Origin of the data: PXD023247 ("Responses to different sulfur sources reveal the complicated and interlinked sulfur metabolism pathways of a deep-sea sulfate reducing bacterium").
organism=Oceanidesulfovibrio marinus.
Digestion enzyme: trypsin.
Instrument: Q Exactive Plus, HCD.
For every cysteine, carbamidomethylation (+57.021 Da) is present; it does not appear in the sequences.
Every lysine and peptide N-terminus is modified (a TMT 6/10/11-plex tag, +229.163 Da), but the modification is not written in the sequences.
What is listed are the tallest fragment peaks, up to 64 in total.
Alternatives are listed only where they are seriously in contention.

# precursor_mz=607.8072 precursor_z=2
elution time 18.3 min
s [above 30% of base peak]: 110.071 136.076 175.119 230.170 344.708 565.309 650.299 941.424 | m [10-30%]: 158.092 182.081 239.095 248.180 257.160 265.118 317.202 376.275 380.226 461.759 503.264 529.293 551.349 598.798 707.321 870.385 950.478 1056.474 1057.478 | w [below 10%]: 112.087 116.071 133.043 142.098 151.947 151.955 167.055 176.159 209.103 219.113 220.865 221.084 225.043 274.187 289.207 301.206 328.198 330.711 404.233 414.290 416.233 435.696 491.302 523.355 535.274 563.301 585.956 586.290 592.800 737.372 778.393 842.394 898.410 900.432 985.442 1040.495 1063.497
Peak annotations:
175.119 y1 +R
274.187 y2 +V
565.309 y5 +GYA
898.410 y8 +SMD
317.202 b1 +S
404.233 b2 +S
535.274 b3 +M
650.299 b4 +D
707.321 b5 +G
870.385 b6 +Y
941.424 b7 +A
1040.495 b8 +V
158.092 y1-NH3
257.160 y2-NH3
328.198 y3-NH3
289.207 a1
842.394 a6
598.798 p-H2O++
112.087 imm R-NH3
136.076 imm Y
230.170 cleaved tag
Possible peptides:
  SSMDGYAVR	99%
Modified residues: only the fixed ones
Formula: C48[13C]4H84N13[15N]O17S
Calculated monoisotopic mass: 1213.5964 Da
Explained intensity: 51%
Bond coverage: 8 of 8
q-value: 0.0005
Measured neutral mass: 1213.600 Da
Order not fixed by the main ion series: none